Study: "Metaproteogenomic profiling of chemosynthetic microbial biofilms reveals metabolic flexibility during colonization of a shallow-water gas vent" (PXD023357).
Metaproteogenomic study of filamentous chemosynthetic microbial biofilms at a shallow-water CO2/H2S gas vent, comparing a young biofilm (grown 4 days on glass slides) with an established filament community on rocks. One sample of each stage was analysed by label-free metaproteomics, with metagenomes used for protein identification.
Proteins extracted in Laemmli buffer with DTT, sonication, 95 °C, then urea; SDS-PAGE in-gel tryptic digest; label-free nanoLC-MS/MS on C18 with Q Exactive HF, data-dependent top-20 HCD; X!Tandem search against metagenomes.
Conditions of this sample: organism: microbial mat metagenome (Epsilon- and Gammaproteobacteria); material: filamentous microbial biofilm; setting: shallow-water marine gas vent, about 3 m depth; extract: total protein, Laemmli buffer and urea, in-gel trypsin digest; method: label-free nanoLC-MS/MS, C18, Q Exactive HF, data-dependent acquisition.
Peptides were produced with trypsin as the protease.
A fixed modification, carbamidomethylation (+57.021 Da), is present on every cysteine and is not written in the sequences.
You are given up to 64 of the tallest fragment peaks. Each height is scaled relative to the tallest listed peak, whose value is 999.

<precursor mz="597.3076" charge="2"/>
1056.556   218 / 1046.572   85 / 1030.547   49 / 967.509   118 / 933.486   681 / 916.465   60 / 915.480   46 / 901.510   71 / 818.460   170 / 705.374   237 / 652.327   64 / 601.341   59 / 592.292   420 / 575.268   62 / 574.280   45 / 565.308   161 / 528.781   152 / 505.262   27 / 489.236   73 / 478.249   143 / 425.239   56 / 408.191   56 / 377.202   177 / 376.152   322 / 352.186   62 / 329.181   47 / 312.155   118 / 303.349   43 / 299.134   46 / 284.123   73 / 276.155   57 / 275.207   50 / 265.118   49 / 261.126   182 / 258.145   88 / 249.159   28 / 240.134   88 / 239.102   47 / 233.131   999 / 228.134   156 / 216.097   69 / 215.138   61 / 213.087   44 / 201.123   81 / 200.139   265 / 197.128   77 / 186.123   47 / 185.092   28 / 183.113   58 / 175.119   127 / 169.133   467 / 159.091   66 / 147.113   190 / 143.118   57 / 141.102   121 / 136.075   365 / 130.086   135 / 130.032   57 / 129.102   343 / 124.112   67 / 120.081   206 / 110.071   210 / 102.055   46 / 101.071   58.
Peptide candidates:
1. M(+15.99)IDLINTTEK 99%
Formula: C50H88N12O19S | Calculated mass: 1192.6009 Da | Intensity explained: 62% | Order taken from the database: none
Peak identities:
* 102.055 = imm(E)
* 129.102 = y1-H2O
* 130.086 = y1-NH3
* 147.113 = y1
* 197.128 = b2-CH4SO
* 200.139 = int(IN-CO)
* 216.097 = int(NT)
* 228.134 = int(IN)
* 233.131 = a2
* 258.145 = y2-H2O
* 261.126 = b2
* 276.155 = y2
* 312.155 = b3-CH4SO
* 329.181 = int(INT)
* 376.152 = b3
* 377.202 = y3
* 425.239 = b4-CH4SO
* 478.249 = y4
* 489.236 = b4
* 565.308 = parent-CH4SO 2+
* 574.280 = y5-H2O
* 575.268 = y5-NH3
* 592.292 = y5
* 705.374 = y6
* 818.460 = y7
* 915.480 = y8-H2O
* 916.465 = y8-NH3
* 933.486 = y8
* 1046.572 = y9